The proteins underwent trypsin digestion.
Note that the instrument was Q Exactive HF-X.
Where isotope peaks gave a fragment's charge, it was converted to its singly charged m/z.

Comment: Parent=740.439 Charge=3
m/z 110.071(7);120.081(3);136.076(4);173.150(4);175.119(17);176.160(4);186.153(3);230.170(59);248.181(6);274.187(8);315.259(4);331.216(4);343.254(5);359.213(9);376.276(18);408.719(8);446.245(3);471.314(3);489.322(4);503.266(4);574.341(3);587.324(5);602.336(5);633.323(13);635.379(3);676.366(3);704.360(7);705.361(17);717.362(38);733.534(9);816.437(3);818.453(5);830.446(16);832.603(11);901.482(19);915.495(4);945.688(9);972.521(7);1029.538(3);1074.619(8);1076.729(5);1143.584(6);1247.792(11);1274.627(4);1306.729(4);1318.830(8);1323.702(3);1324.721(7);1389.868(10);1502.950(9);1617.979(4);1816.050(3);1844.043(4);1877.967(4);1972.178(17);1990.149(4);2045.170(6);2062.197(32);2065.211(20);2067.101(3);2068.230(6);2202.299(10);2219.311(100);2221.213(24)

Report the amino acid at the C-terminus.
The residue is lysine (K).

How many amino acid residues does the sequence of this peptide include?
15 residues in total.

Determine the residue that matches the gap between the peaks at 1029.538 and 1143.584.
The distance between the peaks is 114.046, which fits the residue mass of asparagine (N), 114.043.

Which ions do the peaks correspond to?
- 376.276: y1
- 733.534: y2
- 832.603: y3
- 945.688: y4
- 1076.729: y5
- 1247.792: y7
- 1318.830: y8
- 1389.868: y9
- 1502.950: y10
- 1617.979: y11
- 359.213: b1
- 446.245: b2
- 503.266: b3
- 602.336: b4
- 717.362: b5
- 830.446: b6
- 901.482: b7
- 972.521: b8
- 1029.538: b9
- 1143.584: b10
- 1274.627: b11
- 1844.043: b14
- 331.216: a1
- 574.341: a4
- 1816.050: a14
- 2219.311: precursor
- 230.170: intact tag

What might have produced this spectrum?
(+229.16)-ESGVDIAAGNMLVK(+229.16)K(+229.16)
Assignment confidence: 99%
Not ruled out: none found